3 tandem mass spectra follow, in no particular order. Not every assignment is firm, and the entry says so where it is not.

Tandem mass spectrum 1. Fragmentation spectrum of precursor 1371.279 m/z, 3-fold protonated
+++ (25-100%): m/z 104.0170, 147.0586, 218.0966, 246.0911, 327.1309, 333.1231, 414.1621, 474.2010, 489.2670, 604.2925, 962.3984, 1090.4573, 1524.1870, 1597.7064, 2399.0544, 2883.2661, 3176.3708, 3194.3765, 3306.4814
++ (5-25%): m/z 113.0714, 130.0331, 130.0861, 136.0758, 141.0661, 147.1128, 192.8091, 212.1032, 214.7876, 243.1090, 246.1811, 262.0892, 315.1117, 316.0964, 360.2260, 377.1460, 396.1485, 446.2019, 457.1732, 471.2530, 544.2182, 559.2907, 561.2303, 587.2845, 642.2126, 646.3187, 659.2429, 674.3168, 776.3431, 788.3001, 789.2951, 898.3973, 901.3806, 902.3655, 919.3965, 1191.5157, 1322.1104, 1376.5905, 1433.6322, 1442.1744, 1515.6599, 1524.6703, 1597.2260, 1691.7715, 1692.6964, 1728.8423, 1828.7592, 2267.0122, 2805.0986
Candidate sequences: none found

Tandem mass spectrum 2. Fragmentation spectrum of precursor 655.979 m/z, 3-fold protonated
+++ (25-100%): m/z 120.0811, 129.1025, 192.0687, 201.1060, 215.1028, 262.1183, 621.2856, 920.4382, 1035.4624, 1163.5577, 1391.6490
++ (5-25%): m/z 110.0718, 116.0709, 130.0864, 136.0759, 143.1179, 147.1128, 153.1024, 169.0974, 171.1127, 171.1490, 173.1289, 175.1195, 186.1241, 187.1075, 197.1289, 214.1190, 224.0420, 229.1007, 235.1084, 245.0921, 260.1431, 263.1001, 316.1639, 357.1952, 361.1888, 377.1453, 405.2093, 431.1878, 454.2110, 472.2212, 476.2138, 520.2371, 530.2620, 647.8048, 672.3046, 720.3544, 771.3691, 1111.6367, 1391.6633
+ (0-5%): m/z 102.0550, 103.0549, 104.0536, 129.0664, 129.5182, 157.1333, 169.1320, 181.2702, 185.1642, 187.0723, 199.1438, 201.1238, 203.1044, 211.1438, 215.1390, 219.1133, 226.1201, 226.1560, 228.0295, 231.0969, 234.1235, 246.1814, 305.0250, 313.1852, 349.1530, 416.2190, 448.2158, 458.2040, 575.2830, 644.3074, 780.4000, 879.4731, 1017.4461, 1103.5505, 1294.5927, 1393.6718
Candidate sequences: unknown

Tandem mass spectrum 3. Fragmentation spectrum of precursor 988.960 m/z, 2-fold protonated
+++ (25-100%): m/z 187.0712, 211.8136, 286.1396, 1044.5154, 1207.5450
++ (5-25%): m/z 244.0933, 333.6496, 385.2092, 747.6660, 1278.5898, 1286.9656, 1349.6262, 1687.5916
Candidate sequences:
- GEVVNEAAM[+31.9898]PDLTDDQLK (confidence 40%)
Fragment annotation: 1044.52 y9, 1207.55 y10 +M[+31.9898], 1278.59 y11 +A, 1349.63 y12 +A, 187.07 b2 +GE, 286.14 b3 +V, 385.21 b4 +V, 244.09 internal NE

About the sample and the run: The biological source of the sample is Bacillus subtilis subsp. subtilis str. 168. enzyme=trypsin. What were the spectra measured on? Q Exactive.